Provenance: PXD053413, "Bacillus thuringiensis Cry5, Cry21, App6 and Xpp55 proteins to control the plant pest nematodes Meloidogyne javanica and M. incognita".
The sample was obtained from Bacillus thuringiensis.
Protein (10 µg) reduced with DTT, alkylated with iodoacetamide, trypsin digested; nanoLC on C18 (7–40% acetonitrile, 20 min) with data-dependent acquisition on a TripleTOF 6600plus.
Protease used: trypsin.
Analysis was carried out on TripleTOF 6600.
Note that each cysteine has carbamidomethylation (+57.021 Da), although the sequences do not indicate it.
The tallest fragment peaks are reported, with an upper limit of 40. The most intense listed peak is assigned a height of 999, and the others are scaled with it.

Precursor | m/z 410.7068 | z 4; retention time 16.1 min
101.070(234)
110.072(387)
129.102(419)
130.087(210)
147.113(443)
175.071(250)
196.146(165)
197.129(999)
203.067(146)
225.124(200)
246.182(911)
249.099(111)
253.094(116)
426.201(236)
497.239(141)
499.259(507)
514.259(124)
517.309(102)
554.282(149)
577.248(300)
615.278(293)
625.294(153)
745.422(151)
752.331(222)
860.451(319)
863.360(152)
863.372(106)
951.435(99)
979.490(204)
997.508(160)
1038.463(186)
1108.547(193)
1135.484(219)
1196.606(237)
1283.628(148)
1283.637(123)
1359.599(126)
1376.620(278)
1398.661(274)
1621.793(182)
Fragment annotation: 101.070 [a1]; 110.072 [imm. H]; 129.102 [y1-H2O]; 130.087 [y1-NH3]; 147.113 [y1]; 175.071 [internal DS-CO]; 203.067 [internal DS]; 225.124 [b2-NH3]; 246.182 [y2]; 253.094 [internal HD]; 426.201 [b4-H2O]; 497.239 [b5-H2O]; 499.259 [y8 2+]; 517.309 [y4]; 554.282 [y9-H2O 2+]; 625.294 [b6-H2O]; 745.422 [y6]; 860.451 [y7]; 979.490 [y8-H2O]; 997.508 [y8]; 1108.547 [y9-NH3]; 1196.606 [y10]; 1283.637 [y11]; 1376.620 [b12-H2O]; 1398.661 [y12]
Candidates: {"QLDSAQHDLDRDVK": "99%"}
Intensity explained: 66% | Bond coverage: 9 of 13 | Observed mass: 1638.798 Da